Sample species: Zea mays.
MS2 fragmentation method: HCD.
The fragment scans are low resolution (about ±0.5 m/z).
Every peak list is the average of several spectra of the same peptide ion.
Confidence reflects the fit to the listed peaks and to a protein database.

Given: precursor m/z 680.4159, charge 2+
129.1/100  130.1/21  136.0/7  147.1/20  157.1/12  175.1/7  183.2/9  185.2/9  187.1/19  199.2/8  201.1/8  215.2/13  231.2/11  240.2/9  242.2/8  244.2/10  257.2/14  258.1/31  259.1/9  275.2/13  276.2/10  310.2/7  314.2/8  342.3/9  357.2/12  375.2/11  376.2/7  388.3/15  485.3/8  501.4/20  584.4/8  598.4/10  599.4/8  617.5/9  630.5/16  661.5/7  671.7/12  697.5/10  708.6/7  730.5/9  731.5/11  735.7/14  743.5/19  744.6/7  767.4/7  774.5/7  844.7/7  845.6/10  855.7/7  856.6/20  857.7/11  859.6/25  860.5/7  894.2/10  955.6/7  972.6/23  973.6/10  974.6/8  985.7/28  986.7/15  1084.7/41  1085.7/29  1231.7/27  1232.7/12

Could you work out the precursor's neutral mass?
1358.817 Da [(m/z − 1.00728) × 2].

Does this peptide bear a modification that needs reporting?
No, none to report.

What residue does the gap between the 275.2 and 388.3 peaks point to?
Delta = 113.1; match: leucine or isoleucine (L/I) (residue mass 113.1).

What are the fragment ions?
y1 +K (147.1) | y2 +Q (275.2) | y3 +L (388.3) | y4 +L (501.4) | y5 +E (630.5) | y6 +L (743.5) | y7 +L (856.6) | y8 +E (985.7) | y9 +V (1084.7) | y10 +F (1231.7) | b2 +KF (276.2) | b3 +V (375.2) | b5 +EL (617.5) | b6 +L (730.5) | b7 +E (859.6) | b8 +L (972.6) | y1-H2O (129.1) | y2-H2O (257.2) | b2-H2O (258.1) | b3-H2O (357.2) | b8-NH3 (955.6) | precursor-H2O++ (671.7) | y6 iso1 (744.6) | y7 iso1 (857.7) | b7 iso1 (860.5) | b8 iso1 (973.6) | y8 iso1 (986.7) | y10 iso1 (1232.7)

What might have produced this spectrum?
KFVELLELLQK
Chance of being right: 99%
Alternatives: none close

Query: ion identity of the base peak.
Peak m/z 129.1 -> y1-H2O: the last residue (K), charge 1+ after loss of water.

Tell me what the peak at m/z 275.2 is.
Assignment for m/z 275.2: y2, i.e. the last 2 residues (QK), charge 1+.

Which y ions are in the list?
y1, y2, y3, y4, y5, y6, y7, y8, y9 and y10.

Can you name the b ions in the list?
b2, b3, b5, b6, b7 and b8.